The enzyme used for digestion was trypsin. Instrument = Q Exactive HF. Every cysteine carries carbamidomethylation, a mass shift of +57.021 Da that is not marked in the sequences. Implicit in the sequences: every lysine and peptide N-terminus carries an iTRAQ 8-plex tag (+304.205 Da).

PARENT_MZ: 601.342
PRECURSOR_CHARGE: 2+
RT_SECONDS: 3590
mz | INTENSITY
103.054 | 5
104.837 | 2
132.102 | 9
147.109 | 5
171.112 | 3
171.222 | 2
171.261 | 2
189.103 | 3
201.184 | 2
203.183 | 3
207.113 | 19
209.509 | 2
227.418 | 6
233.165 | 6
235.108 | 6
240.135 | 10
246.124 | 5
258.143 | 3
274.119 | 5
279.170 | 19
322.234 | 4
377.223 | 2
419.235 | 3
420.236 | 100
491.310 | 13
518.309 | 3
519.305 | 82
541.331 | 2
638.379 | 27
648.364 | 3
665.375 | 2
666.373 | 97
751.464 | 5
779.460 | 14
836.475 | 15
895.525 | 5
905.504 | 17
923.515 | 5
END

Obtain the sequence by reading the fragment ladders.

In neutral form, the 2+ precursor at m/z 601.342 has a mass of 1200.669 Da.

b series, read from the N-terminus, starting from a proton (1.007):
b1 420.236: +419.229 = D with the terminal +304.21
b2 519.305: +99.069 = V
b3 666.373: +147.068 = F
b4 779.460: +113.087 = L/I
b5 836.475: +57.015 = G
b6 923.515: +87.040 = S
Spacing between the final b ion and MH+ minus water: 260.15 = maybe F + L/I; order not shown

These steps get as far as DVFLGS(260.15 Da), leaving the gaps open. I and L are not distinguished.

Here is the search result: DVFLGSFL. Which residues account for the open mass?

260.15 = FL (calculated 260.152)
Its calculated mass is 1200.670 Da, and the precursor gives 1200.669.

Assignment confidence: confident
Ions assigned: b1 420.236, b3 666.373, b2 519.305, a3 638.379, int SF-CO 207.113, y2 279.170, b6-H2O 905.504, b5 836.475, b4 779.460, a2 491.310, int LGS-H2O 240.135, y1 132.102, int SF 235.108, a4 751.464, b6 923.515, int LG 171.112, int LGS 258.143, b3-H2O 648.364, y6-H2O 665.375